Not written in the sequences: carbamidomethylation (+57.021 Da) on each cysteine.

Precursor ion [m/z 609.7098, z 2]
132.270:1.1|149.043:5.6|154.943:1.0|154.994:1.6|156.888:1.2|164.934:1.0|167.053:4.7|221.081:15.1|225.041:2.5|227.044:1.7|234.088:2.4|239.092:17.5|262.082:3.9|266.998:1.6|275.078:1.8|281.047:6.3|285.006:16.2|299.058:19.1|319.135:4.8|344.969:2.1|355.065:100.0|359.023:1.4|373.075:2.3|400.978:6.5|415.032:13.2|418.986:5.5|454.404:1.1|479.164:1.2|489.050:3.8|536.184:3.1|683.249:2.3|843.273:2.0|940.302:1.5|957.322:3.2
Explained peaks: 234.088 -> a2, 262.082 -> b2, 319.135 -> y2, 479.164 -> y3, 536.184 -> y4, 683.249 -> y5, 843.273 -> y6, 940.302 -> y7-NH3, 957.322 -> y7
Sequences that fit:
1) TCNCFGCHY, 0.90
Modified residues: only the fixed ones
Monoisotopic mass: 1217.4052 Da
Error: -0.2 ppm
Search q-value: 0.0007
Measured neutral mass: 1217.405 Da
Residues whose order the peaks leave open: T1-C2, H8-Y9

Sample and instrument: Experimental condition: organism: Nicotiana benthamiana. Protein digestion was performed with trypsin. Instrument used: Orbitrap Exploris 480. Fragmentation used: HCD.